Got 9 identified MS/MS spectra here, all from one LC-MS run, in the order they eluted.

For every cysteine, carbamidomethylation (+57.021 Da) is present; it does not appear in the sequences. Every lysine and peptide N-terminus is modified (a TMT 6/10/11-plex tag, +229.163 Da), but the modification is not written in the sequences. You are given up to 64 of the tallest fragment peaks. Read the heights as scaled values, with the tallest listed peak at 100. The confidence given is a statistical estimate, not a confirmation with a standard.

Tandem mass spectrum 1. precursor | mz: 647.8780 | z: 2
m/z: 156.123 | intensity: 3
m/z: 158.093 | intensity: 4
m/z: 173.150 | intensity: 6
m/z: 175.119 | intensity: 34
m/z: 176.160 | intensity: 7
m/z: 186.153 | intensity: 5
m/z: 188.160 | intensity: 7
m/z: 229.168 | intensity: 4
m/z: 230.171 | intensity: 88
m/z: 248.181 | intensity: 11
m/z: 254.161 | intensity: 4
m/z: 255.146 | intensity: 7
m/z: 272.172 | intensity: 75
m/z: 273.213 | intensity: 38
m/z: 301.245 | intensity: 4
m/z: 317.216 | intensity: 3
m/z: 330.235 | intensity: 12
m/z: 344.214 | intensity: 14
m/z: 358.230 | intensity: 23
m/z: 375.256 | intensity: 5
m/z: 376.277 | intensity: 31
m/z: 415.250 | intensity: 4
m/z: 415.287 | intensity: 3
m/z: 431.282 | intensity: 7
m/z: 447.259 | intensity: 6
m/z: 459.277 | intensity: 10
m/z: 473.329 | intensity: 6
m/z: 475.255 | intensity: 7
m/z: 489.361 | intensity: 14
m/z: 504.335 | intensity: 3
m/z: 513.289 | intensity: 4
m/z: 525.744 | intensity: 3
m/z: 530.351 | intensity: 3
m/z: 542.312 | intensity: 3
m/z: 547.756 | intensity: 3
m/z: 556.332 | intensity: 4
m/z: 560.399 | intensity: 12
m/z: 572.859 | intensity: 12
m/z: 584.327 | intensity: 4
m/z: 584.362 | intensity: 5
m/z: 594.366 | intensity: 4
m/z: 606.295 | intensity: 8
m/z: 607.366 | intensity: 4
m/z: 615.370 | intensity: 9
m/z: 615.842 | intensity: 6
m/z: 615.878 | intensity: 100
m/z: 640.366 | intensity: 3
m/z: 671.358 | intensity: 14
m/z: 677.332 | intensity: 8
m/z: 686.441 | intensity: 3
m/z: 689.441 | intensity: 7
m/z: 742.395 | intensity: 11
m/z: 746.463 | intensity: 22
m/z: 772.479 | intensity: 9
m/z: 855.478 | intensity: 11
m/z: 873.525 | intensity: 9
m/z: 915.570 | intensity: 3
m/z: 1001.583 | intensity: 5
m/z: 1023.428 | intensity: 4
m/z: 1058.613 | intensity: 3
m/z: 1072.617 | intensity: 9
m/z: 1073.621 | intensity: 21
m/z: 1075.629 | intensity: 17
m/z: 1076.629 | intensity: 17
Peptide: QTM[Oxidation]EALK - very likely, 90%
Modified residues: oxidation on M3
Bond coverage: 6 of 6
Precursor neutral mass: 1293.741 Da
Assignments: y1 at 376.28 | y2 at 489.36 | y3 at 560.40 | y4 at 689.44 | b1 at 358.23 | b2 at 459.28 | y5-64 at 772.48 | y6-64 at 873.53 | b3-64 at 542.31 | b4-64 at 671.36 | b5-64 at 742.40 | b6-64 at 855.48 | a1 at 330.24 | a2 at 431.28 | p-64(2+) at 615.88 | intact tag at 230.17

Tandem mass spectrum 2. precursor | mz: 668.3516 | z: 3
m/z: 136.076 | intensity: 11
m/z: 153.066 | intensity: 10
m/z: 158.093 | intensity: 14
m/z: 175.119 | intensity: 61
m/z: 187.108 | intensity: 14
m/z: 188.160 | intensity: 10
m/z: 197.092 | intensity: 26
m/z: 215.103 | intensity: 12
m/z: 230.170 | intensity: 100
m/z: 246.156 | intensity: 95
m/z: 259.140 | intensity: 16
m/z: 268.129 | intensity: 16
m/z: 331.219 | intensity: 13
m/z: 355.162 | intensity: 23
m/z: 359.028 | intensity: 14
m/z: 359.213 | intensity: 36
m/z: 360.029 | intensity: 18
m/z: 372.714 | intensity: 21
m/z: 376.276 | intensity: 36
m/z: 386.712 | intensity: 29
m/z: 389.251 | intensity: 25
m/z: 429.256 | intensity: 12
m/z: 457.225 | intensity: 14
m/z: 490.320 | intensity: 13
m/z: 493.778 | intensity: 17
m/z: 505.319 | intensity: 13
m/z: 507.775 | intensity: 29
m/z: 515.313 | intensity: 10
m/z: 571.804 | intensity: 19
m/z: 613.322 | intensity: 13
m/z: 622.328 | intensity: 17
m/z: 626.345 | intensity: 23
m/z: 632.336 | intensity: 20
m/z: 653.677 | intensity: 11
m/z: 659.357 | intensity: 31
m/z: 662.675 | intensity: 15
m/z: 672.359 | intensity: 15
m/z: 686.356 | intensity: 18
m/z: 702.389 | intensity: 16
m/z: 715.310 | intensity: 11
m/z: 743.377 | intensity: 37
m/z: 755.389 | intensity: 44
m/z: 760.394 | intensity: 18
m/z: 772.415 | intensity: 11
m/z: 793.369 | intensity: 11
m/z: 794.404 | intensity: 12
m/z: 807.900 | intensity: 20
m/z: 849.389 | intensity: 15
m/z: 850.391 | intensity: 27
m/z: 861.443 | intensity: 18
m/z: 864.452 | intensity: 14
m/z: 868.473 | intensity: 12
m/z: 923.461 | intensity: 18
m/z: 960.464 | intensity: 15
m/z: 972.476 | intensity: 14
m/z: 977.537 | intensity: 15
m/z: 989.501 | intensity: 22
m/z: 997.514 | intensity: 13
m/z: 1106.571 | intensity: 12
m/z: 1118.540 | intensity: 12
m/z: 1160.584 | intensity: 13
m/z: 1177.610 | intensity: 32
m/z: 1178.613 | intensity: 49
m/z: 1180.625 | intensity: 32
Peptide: ERQELEQTQNELTR - near certain, 99%
Modified residues: only the fixed ones
Bond coverage: 11 of 13
Precursor neutral mass: 2002.033 Da
Assignments: y1 at 175.12 | y3 at 389.25 | y5 at 632.34 | y6 at 760.39 | y7 at 861.44 | y8 at 989.50 | y9 at 1118.54 | b1 at 359.21 | b2 at 515.31 | b4 at 772.42 | b4(2+) at 386.71 | b6(2+) at 507.78 | b7(2+) at 571.80 | b8(2+) at 622.33 | b9(2+) at 686.36 | b10(2+) at 743.38 | b11(2+) at 807.90 | y1-17 at 158.09 | y2-17 at 259.14 | y8-17 at 972.48 | b3-17 at 626.35 | b4-17 at 755.39 | b5-17 at 868.47 | b6-17 at 997.51 | b8-18(2+) at 613.32 | a1 at 331.22 | p-17(3+) at 662.68 | intact tag at 230.17

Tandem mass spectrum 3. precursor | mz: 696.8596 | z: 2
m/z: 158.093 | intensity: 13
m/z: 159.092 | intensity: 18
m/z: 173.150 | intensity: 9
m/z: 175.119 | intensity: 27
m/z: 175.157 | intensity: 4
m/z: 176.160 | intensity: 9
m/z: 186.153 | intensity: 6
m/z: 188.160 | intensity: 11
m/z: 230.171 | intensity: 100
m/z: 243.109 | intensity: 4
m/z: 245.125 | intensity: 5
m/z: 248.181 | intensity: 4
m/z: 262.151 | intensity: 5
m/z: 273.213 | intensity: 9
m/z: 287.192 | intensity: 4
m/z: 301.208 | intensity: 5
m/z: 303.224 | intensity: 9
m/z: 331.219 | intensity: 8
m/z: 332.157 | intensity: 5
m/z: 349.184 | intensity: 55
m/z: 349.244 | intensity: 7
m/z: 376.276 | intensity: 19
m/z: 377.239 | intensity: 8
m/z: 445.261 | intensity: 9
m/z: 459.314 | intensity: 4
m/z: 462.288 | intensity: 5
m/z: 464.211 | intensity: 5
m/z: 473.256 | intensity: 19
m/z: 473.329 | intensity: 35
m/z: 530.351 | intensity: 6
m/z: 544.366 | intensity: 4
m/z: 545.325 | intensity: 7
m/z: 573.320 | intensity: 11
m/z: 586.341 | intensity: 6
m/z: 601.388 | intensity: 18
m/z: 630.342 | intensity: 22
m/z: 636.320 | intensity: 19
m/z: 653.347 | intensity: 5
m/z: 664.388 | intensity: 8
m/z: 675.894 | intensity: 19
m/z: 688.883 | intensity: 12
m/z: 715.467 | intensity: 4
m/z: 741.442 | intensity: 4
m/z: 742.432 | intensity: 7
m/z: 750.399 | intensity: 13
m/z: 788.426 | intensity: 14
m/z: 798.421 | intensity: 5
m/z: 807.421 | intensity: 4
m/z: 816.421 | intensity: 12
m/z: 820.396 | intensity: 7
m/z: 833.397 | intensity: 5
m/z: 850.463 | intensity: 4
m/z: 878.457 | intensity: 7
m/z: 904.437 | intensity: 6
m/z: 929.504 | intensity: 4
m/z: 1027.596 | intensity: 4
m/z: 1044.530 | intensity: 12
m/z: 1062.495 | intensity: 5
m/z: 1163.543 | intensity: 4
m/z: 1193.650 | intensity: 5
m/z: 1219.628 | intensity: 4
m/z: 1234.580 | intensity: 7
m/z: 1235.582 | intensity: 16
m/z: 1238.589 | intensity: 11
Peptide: TNQGWLDSSR - near certain, 99%
Modified residues: only the fixed ones
Bond coverage: 9 of 9
Precursor neutral mass: 1391.705 Da
Assignments: y1 at 175.12 | y2 at 262.15 | y3 at 349.18 | y4 at 464.21 | y7 at 820.40 | y9 at 1062.50 | b1 at 331.22 | b2 at 445.26 | b3 at 573.32 | b4 at 630.34 | b5 at 816.42 | b6 at 929.50 | b7 at 1044.53 | y1-17 at 158.09 | y2-17 at 245.13 | y3-17 at 332.16 | a1 at 303.22 | a3 at 545.33 | a5 at 788.43 | imm. W at 159.09 | intact tag at 230.17

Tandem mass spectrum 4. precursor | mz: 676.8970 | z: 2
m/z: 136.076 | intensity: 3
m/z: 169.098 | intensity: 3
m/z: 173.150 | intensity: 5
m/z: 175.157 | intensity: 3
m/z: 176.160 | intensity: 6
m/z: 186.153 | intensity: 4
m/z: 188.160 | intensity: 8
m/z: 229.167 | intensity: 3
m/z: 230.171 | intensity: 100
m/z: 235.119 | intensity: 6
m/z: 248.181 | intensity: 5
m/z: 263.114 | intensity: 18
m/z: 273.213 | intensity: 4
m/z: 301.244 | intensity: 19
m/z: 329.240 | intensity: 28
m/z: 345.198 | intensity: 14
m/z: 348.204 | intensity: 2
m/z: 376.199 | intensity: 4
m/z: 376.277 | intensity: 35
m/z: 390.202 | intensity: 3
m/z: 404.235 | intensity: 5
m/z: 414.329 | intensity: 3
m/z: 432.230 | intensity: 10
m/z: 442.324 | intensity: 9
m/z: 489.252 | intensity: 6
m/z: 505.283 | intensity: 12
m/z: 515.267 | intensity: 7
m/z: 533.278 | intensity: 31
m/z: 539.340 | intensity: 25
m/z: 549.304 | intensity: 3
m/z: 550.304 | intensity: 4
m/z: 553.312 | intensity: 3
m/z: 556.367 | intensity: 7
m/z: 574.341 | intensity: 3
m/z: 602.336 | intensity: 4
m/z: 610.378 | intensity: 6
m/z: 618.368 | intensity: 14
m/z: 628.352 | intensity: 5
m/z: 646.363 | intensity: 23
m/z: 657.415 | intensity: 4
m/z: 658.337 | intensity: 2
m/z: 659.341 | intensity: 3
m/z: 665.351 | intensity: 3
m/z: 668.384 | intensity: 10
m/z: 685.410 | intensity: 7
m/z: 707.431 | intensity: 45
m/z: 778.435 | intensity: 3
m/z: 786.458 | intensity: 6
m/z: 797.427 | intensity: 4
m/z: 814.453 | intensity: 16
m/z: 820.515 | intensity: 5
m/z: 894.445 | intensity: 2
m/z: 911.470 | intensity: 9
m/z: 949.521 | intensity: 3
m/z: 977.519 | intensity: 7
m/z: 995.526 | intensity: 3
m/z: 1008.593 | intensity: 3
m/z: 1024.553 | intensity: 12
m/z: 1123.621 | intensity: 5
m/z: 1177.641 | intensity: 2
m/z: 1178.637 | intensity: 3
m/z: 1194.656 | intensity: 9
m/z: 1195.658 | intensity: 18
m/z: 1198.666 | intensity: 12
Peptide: DSTLPAYK - near certain, 99%
Modified residues: only the fixed ones
Bond coverage: 7 of 7
Precursor neutral mass: 1351.779 Da
Assignments: y1 at 376.28 | y2 at 539.34 | y3 at 610.38 | y4 at 707.43 | y5 at 820.52 | y7 at 1008.59 | b1 at 345.20 | b2 at 432.23 | b3 at 533.28 | b4 at 646.36 | b6 at 814.45 | b7 at 977.52 | b3-18 at 515.27 | b4-18 at 628.35 | a2 at 404.24 | a3 at 505.28 | a4 at 618.37 | a6 at 786.46 | a7 at 949.52 | p-17(2+) at 668.38 | int. PA at 169.10 | imm. Y at 136.08 | intact tag at 230.17
Probable co-eluting peptide: VINEEYK, 2+, precursor 676.90. Ions: b2 at 442.32 | b3 at 556.37 | b4 at 685.41 | y4 at 797.43 | y5 at 911.47 | y6 at 1024.55

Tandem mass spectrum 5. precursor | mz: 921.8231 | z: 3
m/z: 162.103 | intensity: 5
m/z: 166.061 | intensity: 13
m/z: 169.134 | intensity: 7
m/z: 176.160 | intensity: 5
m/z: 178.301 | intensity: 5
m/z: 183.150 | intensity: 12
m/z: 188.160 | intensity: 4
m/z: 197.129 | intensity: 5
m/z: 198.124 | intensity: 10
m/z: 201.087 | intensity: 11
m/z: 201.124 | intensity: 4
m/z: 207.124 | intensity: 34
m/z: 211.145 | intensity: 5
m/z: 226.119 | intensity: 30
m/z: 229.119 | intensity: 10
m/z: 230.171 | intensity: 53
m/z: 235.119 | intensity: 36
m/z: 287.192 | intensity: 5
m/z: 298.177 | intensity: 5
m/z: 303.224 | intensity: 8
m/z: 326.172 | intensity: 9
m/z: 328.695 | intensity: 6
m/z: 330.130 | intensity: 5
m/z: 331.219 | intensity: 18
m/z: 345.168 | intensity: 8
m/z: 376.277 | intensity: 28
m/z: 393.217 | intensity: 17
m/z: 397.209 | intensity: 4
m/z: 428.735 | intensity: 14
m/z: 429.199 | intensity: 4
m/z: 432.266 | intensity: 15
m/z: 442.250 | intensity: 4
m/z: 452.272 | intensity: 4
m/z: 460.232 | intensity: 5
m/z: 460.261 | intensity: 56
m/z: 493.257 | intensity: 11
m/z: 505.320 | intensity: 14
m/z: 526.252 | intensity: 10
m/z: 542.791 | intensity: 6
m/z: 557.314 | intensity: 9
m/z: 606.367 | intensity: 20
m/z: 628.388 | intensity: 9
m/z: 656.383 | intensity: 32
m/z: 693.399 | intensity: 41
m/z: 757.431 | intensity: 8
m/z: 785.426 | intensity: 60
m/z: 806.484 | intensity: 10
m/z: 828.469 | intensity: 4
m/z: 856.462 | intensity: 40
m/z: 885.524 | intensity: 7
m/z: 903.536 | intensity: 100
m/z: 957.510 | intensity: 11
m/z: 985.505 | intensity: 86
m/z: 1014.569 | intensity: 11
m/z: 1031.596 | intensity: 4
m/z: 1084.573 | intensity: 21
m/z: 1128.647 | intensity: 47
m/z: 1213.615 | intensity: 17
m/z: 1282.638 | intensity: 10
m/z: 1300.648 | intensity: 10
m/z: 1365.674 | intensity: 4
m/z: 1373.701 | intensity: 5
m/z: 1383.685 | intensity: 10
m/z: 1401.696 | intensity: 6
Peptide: TEPVEAEVESTPHPQPLSTEK - near certain, 99%
Modified residues: only the fixed ones
Bond coverage: 19 of 20
Precursor neutral mass: 2762.447 Da
Assignments: y1 at 376.28 | y2 at 505.32 | y3 at 606.37 | y4 at 693.40 | y5 at 806.48 | y6 at 903.54 | y6(2+) at 452.27 | y7 at 1031.60 | y8 at 1128.65 | b1 at 331.22 | b2 at 460.26 | b3 at 557.31 | b4 at 656.38 | b5 at 785.43 | b6 at 856.46 | b7 at 985.51 | b8 at 1084.57 | b9 at 1213.62 | b10 at 1300.65 | b11 at 1401.70 | y6-18 at 885.52 | y7-17 at 1014.57 | b2-18 at 442.25 | b10-18 at 1282.64 | b11-18 at 1383.69 | a1 at 303.22 | a2 at 432.27 | a4 at 628.39 | a5 at 757.43 | a6 at 828.47 | a7 at 957.51 | a11 at 1373.70 | int. PV-28 at 169.13 | int. PL-28 at 183.15 | int. PV at 197.13 | int. PQ-28 at 198.12 | int. EA at 201.09 | int. LS at 201.12 | int. PH-28 at 207.12 | int. PL at 211.15 | int. PQ at 226.12 | int. VE at 229.12 | int. PH at 235.12 | int. PLS at 298.18 | int. EPV at 326.17 | int. EAE at 330.13 | int. PVEA at 397.21 | int. VEAE at 429.20 | int. PHPQ at 460.23 | int. PVEAE at 526.25 | intact tag at 230.17

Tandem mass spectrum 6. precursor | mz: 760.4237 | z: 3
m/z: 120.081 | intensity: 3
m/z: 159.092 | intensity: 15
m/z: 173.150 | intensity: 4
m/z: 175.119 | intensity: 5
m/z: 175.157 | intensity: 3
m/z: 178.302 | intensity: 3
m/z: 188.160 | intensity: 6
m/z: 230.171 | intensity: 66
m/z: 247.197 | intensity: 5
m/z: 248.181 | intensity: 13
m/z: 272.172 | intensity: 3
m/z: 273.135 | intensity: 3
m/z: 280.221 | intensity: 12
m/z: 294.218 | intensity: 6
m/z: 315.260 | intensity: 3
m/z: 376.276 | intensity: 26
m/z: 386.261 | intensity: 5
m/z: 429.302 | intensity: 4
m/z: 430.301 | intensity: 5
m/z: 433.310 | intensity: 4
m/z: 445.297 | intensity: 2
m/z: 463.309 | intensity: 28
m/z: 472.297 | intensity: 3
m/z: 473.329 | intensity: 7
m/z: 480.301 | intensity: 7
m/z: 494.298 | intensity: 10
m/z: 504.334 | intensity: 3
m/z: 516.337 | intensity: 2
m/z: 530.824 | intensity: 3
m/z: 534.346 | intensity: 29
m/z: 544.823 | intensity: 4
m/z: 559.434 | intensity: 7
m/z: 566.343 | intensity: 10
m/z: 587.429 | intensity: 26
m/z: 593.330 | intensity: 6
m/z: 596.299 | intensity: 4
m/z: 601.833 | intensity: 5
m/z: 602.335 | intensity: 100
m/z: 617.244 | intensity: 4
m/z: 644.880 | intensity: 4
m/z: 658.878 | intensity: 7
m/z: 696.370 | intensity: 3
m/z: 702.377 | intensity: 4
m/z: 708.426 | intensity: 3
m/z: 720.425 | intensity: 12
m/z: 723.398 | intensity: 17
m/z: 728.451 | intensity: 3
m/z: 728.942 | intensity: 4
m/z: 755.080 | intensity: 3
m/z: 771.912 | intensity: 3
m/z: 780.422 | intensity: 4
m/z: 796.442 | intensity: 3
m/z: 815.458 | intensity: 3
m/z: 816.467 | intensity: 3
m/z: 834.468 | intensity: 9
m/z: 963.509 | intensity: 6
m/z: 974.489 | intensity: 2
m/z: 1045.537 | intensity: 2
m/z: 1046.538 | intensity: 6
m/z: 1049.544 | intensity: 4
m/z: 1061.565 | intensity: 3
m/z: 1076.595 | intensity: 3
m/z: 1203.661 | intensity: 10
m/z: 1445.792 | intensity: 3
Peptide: KPSSETDIENWASK - near certain, 99%
Modified residues: only the fixed ones
Bond coverage: 11 of 13
Precursor neutral mass: 2278.249 Da
Assignments: y1 at 376.28 | y2 at 463.31 | y3 at 534.35 | y4 at 720.43 | y5 at 834.47 | y6 at 963.51 | y7 at 1076.60 | b1 at 587.43 | b1(2+) at 294.22 | b3(2+) at 386.26 | b5(2+) at 494.30 | b6(2+) at 544.82 | b7 at 1203.66 | b7(2+) at 602.34 | b8(2+) at 658.88 | b9 at 1445.79 | b9(2+) at 723.40 | b10(2+) at 780.42 | y2-18 at 445.30 | y3-18 at 516.34 | b7-18(2+) at 593.33 | b10-17(2+) at 771.91 | a1 at 559.43 | int. PSSETD at 617.24 | imm. W at 159.09 | intact tag at 230.17

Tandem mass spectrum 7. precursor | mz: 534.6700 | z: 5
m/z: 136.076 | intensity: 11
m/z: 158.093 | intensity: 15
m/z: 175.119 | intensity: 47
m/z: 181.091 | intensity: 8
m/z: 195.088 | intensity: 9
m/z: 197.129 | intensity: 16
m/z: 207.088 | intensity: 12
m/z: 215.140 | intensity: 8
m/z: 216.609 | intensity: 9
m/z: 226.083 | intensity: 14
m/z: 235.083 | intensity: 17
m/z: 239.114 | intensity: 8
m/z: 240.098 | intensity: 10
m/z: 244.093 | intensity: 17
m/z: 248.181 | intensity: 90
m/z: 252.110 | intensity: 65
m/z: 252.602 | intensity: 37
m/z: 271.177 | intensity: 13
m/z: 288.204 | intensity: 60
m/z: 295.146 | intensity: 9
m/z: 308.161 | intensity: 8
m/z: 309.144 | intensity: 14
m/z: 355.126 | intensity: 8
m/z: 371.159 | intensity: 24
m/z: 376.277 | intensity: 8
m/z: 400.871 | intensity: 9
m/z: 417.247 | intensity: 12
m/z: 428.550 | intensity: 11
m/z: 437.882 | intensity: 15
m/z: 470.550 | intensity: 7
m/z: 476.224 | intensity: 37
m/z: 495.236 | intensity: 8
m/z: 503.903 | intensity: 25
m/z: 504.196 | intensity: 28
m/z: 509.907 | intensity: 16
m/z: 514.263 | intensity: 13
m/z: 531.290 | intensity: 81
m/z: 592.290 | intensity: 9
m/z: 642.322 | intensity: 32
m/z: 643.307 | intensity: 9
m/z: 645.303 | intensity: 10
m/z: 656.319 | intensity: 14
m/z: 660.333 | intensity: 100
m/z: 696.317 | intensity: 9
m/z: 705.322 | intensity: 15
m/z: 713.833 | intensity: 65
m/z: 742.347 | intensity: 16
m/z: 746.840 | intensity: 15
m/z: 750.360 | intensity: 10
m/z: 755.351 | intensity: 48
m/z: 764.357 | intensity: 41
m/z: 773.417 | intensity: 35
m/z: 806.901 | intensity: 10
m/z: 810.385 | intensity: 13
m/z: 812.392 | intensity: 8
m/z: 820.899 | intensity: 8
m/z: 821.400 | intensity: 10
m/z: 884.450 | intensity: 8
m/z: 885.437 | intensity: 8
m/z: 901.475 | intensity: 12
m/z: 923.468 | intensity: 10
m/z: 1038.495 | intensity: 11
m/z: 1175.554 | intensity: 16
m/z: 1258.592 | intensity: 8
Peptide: HNHDLSSYQDTIQQLENELR - near certain, 99%
Modified residues: only the fixed ones
Bond coverage: 12 of 19
Precursor neutral mass: 2668.314 Da
Assignments: y1 at 175.12 | y2 at 288.20 | y3 at 417.25 | y4 at 531.29 | y5 at 660.33 | y6 at 773.42 | y7 at 901.48 | b8(2+) at 592.29 | b9(2+) at 656.32 | b9(3+) at 437.88 | b10(2+) at 713.83 | b10(3+) at 476.22 | b11(2+) at 764.36 | b11(3+) at 509.91 | b12(2+) at 820.90 | y1-17 at 158.09 | y2-17 at 271.18 | y4-17 at 514.26 | y5-18 at 642.32 | y5-17 at 643.31 | y7-17 at 884.45 | b10-17(2+) at 705.32 | b11-18(2+) at 755.35 | b12-17(2+) at 812.39 | int. TI-18 at 197.13 | int. TI at 215.14 | int. QD at 244.09 | int. NH at 252.11 | imm. Y at 136.08 | b12(2+) M+1 at 821.40

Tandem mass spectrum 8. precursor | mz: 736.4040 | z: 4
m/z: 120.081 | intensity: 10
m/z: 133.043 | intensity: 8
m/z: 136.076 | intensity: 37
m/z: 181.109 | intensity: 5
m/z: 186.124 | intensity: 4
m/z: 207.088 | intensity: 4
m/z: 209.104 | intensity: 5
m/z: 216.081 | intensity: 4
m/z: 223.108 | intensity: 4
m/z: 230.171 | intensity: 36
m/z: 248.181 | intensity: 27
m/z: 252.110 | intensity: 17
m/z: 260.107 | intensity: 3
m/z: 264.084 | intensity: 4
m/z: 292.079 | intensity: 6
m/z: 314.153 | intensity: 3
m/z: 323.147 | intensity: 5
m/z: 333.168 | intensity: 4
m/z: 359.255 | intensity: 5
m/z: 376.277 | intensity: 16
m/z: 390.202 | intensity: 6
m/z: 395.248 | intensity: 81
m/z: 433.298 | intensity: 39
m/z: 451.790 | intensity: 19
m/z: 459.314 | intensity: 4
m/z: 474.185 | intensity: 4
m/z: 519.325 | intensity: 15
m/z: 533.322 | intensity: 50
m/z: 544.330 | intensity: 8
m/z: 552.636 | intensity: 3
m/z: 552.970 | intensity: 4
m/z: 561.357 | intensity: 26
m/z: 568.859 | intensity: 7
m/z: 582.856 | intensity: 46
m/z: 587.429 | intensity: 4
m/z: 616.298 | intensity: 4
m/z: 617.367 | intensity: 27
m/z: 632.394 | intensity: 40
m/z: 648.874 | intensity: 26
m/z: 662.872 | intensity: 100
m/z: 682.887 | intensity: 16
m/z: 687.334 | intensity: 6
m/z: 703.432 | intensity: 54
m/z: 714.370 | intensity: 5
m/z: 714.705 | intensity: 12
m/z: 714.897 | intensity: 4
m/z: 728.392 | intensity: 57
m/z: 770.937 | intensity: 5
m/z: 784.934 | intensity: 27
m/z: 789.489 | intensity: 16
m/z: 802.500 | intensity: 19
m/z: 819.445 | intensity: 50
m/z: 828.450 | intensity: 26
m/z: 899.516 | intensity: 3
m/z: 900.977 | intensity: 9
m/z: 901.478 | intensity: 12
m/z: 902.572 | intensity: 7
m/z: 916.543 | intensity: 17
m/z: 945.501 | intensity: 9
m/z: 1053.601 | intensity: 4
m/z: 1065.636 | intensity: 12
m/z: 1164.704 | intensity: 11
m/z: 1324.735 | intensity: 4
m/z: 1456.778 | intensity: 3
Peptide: KSDIYVCMISYAHNVAAQGK - near certain, 99%
Modified residues: only the fixed ones
Bond coverage: 17 of 19
Precursor neutral mass: 2941.587 Da
Assignments: y1 at 376.28 | y2 at 433.30 | y3 at 561.36 | y4 at 632.39 | y5 at 703.43 | y6 at 802.50 | y7 at 916.54 | y8 at 1053.60 | b1 at 587.43 | b3 at 789.49 | b3(2+) at 395.25 | b4 at 902.57 | b4(2+) at 451.79 | b5 at 1065.64 | b5(2+) at 533.32 | b6 at 1164.70 | b6(2+) at 582.86 | b7 at 1324.74 | b7(2+) at 662.87 | b8(2+) at 728.39 | b9(2+) at 784.93 | b10(2+) at 828.45 | b12(2+) at 945.50 | b14(3+) at 714.37 | y3-17 at 544.33 | y7-17 at 899.52 | b10-18(2+) at 819.45 | b11-18(2+) at 900.98 | int. AH-28 at 181.11 | int. AH at 209.10 | int. HN at 252.11 | int. VC at 260.11 | int. CM-28 at 264.08 | int. CM at 292.08 | int. AHN at 323.15 | imm. C(cam) at 133.04 | imm. Y at 136.08 | intact tag at 230.17 | b14(3+) M+1 at 714.71 | b11-18(2+) M+1 at 901.48

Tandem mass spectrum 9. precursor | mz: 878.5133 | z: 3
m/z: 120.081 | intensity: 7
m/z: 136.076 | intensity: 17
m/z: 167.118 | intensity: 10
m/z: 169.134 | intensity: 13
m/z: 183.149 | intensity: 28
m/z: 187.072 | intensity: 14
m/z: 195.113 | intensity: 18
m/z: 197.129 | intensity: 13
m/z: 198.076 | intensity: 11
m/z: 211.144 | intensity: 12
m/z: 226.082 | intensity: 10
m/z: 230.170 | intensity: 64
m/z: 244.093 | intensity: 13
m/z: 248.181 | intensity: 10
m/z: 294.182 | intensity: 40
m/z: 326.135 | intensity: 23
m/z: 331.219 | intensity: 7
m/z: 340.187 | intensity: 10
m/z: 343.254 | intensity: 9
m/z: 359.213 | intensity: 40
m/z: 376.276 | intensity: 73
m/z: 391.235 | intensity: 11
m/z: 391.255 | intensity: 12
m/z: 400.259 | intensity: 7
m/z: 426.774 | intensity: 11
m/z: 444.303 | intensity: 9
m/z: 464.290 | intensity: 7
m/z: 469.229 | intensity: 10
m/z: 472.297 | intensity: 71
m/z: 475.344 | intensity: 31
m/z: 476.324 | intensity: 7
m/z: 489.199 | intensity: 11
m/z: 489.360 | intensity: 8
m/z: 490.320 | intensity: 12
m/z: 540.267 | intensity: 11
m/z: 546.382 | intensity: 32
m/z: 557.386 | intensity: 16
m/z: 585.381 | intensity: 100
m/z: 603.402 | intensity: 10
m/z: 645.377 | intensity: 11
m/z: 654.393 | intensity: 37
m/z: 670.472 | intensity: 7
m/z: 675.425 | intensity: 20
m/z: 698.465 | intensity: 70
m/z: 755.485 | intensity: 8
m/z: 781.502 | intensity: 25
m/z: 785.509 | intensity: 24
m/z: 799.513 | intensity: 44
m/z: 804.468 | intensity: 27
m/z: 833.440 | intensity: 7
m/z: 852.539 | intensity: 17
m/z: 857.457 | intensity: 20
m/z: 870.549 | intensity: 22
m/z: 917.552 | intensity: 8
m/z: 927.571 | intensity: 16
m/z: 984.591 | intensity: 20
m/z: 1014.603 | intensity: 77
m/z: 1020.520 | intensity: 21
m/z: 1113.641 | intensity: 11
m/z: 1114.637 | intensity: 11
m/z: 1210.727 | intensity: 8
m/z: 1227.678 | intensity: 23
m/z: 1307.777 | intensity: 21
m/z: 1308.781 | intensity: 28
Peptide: ELIITAGGENVPPVPIEEAVK - near certain, 99%
Modified residues: only the fixed ones
Bond coverage: 19 of 20
Precursor neutral mass: 2632.518 Da
Assignments: y1 at 376.28 | y2 at 475.34 | y3 at 546.38 | y4 at 675.43 | y5 at 804.47 | y6 at 917.55 | y7 at 1014.60 | y9 at 1210.73 | y10 at 1307.78 | y10(2+) at 654.39 | b1 at 359.21 | b2 at 472.30 | b3 at 585.38 | b4 at 698.47 | b5 at 799.51 | b6 at 870.55 | b7 at 927.57 | b8 at 984.59 | b9 at 1113.64 | b10 at 1227.68 | b5-18 at 781.50 | b6-18 at 852.54 | a1 at 331.22 | a2 at 444.30 | a3 at 557.39 | a4 at 670.47 | int. PP-28 at 167.12 | int. VP-28 at 169.13 | int. PI-28 at 183.15 | int. GE at 187.07 | int. PP at 195.11 | int. VP at 197.13 | int. PI at 211.14 | int. EN-18 at 226.08 | int. EN at 244.09 | int. VPP at 294.18 | int. PIE at 340.19 | int. PPVP at 391.24 | int. PIEE at 469.23 | int. PIEEA at 540.27 | intact tag at 230.17 | b9 M+1 at 1114.64 | y10 M+1 at 1308.78

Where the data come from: Organism: Mus musculus. The sample: material: spinal cord, Triton X-100 insoluble fraction; extract: 0.5% Triton X-100 insoluble fraction. Protease used: trypsin. MS used: Orbitrap Fusion Lumos.